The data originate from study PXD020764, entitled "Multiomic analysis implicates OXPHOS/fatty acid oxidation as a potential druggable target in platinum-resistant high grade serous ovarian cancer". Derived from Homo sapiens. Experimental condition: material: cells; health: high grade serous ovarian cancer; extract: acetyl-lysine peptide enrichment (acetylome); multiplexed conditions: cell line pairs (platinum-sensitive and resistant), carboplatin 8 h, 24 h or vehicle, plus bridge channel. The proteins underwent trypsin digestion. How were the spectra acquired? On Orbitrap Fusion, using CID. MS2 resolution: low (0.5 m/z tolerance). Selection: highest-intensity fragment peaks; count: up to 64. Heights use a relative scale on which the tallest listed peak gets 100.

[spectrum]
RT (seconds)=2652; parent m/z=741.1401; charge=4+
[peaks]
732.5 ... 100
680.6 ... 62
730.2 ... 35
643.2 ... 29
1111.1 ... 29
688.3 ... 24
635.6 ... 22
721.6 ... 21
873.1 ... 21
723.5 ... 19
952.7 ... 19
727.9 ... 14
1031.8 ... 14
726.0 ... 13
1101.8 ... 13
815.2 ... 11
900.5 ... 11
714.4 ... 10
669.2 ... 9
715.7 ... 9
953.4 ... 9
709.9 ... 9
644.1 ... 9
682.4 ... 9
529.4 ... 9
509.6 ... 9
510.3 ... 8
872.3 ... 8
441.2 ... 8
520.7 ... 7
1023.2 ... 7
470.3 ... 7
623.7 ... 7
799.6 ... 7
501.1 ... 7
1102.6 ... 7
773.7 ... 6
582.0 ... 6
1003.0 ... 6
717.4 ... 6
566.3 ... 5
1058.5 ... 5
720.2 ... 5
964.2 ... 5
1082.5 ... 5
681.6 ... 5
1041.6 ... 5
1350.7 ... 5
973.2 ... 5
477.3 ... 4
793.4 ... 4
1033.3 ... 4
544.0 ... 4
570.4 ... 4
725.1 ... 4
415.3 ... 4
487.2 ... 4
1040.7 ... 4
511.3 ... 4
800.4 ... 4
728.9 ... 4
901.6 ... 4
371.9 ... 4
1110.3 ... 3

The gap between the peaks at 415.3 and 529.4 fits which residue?
Gap 114.1: asparagine (N), residue mass 114.0.

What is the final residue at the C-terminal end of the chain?
K, lysine.

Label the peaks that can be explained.
y10^2 = 680.6; y11^2 = 730.2; b4 = 643.2; y16^3 = 688.3; y14^3 = 635.6; y14^2 = 952.7; y16^2 = 1031.8; y18-H2O^2 = 1101.8; y12^2 = 815.2; b7 = 900.5; a5 = 714.4; y15^3 = 669.2; b4 M+1 = 644.1; b3 = 529.4; b6 = 799.6; y15^2 = 1003.0; b9 = 1058.5; y2 = 477.3; b2 = 415.3; b6 M+1 = 800.4; b7 M+1 = 901.6

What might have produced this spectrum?
- [TMT6plex]-ANNNVGTGTC[Carbamidomethyl]DK[Acetyl]VNNIHPAVHTK[TMT6plex] - 0.99

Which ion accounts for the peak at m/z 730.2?
That peak, m/z 730.2, is y11^2: the last 11 residues (VNNIHPAVHTK), charge 2+.